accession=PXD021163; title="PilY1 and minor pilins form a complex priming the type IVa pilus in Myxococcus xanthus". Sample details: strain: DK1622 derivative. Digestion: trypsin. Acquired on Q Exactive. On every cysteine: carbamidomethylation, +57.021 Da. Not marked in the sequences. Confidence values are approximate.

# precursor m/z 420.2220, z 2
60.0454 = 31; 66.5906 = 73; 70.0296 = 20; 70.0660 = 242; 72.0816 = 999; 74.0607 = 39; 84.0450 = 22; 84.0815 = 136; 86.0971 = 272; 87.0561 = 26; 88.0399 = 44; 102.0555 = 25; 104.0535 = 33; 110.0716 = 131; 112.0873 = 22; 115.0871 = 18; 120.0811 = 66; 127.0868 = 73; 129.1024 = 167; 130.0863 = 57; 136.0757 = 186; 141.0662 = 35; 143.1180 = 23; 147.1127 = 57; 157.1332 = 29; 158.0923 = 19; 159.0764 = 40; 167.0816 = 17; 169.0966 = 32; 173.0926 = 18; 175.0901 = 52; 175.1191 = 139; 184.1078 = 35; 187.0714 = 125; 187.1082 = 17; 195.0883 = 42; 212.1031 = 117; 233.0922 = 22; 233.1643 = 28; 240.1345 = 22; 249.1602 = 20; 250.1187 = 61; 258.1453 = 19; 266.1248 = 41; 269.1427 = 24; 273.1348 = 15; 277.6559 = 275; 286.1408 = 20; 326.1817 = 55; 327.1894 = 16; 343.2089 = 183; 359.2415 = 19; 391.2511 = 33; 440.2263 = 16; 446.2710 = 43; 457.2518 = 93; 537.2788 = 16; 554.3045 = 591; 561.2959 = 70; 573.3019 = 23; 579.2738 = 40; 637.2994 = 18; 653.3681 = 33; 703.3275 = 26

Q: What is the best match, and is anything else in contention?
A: ADVPNPAR
Probability: 0.99

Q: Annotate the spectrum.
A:
70.0660  immonium P
72.0816  immonium V
87.0561  immonium N
88.0399  immonium D
112.0873  immonium R-NH3
158.0923  y1-NH3+
159.0764  a2+
169.0966  int PA
175.1191  y1+
184.1078  int PN-CO
187.0714  b2+
212.1031  int PN
258.1453  a3+
269.1427  y5-NH3++
277.6559  y5++
286.1408  b3+
326.1817  y3-NH3+
327.1894  y6++
343.2089  y3+
440.2263  y4-NH3+
457.2518  y4+
537.2788  y5-NH3+
554.3045  y5+
653.3681  y6+